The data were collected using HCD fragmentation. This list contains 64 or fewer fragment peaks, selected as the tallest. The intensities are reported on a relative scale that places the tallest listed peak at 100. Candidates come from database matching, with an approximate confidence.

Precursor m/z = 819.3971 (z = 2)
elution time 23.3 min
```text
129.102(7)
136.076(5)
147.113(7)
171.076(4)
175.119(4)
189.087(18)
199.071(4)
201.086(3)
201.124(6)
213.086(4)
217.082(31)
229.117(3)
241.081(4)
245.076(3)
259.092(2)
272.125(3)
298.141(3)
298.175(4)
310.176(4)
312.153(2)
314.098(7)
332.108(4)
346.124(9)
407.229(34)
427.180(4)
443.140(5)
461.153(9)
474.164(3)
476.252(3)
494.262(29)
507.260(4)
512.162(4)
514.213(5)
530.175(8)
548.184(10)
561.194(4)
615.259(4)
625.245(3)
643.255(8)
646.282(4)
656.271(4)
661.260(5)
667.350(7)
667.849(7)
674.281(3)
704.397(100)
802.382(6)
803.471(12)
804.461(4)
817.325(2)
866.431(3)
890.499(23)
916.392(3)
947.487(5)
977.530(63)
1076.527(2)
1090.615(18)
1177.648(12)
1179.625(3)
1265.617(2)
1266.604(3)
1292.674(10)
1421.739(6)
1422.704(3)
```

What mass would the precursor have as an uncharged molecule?
1636.780 Da, i.e. (m/z − 1.00728) × 2.

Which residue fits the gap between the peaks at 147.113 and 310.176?
The interval measures 163.063 and matches tyrosine (Y), residue mass 163.063.

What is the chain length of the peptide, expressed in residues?
The peptide is 15 residues long.

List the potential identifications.
SEEDSLSSVPISPYK [99%]

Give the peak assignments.
- 129.10: y1-H2O
- 136.08: imm. Y
- 147.11: y1
- 189.09: a2
- 199.07: b2-H2O
- 201.12: internal SL
- 217.08: b2
- 241.08: internal EE-H2O
- 245.08: internal ED
- 259.09: internal EE
- 298.18: internal PIS
- 310.18: y2
- 314.10: internal EDS-H2O
- 332.11: internal EDS
- 346.12: b3
- 407.23: y3
- 443.14: b4-H2O
- 461.15: b4
- 476.25: y4-H2O
- 494.26: y4
- 530.18: b5-H2O
- 548.18: b5
- 643.26: b6-H2O
- 704.40: y6
- 803.47: y7
- 817.33: b8-H2O
- 890.50: y8
- 916.39: b9-H2O
- 977.53: y9
- 1090.62: y10
- 1177.65: y11
- 1292.67: y12

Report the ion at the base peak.
The signal at m/z 704.397 is annotated y6: the last 6 residues (PISPYK), charge 1+.

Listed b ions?
b2, b3, b4 and b5.

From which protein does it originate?
Small ribosomal subunit protein mS40 (MRPS18B, Q9Y676), residues 38 to 52.